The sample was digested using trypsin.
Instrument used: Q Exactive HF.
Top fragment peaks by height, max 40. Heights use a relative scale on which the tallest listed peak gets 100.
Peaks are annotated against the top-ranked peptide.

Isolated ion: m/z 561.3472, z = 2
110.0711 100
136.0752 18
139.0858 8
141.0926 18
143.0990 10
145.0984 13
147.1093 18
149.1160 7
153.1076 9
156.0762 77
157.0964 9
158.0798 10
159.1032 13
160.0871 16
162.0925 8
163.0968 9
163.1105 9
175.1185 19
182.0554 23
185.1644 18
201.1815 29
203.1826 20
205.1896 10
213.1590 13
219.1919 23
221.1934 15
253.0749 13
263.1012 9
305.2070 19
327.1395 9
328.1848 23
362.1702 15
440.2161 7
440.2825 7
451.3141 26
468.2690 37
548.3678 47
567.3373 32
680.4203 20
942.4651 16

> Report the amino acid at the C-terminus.
K, that is, lysine.

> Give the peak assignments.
[(185.1644, "a2"), (213.1590, "b2"), (328.1848, "b3"), (451.3141, "y1"), (548.3678, "y2")]

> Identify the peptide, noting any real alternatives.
{"IVDFVPK[iTRAQ8plex]": 0.90}